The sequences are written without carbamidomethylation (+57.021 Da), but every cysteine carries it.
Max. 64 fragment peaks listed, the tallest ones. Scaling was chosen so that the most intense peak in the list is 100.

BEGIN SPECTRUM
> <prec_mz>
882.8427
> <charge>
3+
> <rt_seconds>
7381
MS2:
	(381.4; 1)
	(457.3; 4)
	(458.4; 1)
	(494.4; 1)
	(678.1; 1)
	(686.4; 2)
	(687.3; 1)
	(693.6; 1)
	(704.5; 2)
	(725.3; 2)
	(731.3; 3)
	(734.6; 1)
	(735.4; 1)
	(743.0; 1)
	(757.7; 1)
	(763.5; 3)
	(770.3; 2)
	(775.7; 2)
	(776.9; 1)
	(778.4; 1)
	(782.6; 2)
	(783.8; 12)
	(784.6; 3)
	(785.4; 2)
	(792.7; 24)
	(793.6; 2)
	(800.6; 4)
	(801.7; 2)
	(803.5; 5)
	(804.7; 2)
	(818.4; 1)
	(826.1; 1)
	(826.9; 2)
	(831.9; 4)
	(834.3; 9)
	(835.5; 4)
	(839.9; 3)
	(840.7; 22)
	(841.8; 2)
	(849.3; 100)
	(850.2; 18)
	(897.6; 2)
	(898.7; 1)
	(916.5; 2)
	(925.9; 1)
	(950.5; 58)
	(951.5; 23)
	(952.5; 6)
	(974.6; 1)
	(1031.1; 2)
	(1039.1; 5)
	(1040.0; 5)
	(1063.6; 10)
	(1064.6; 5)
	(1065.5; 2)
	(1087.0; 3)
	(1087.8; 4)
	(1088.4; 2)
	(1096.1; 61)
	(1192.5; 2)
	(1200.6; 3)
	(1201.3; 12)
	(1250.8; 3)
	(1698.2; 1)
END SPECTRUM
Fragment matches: y4 457.3; y4 13C 458.4; b7-H2O 782.6; b14-H2O++ or b14-NH3++ 783.8; b14++ 792.7; b7 800.6; b7 13C 801.7; y23-H2O+++ or b23+++ 834.3; b15++ 849.3; y9 950.5; y9 13C 951.5; b19++ 1039.1; y10 1063.6; y10 13C 1064.6; b20++ 1096.1; b22++ 1200.6
Plausible peptides:
  QLVKFALDKDVNLVIPGPELPLVE	0.99
Calculated monoisotopic mass: 2645.5044 Da; Intensity explained: 69%; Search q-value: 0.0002; From protein: Bifunctional purine biosynthetic protein ADE1 (ade1, P20772); Organism: Schizosaccharomyces pombe; Observed mass: 2645.506 Da; Order taken from the database: Q1-L7, D8-V14, P16-E19, P21-L22, V23-E24

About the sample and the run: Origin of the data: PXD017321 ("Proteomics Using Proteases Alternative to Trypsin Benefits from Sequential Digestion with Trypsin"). In terms of species, the sample is from Schizosaccharomyces pombe OY26. Cells lysed in RIPA with protease inhibitors, short in-gel run on 4-12% Bis-Tris gel, reduction/alkylation, in-gel digestion (AspN or GluC, 16 h), C18 StageTip desalting; nanoLC C18 110 min gradient, Orbitrap Elite, top-20 CID in ion trap. Experimental condition: strain: oy26; material: whole cell lysate; extract: in-gel digest with GluC. The digestion used Glu-C. MS instrument: LTQ Orbitrap Elite | fragmentation: CID. Fragment m/z values are accurate only to about 0.5.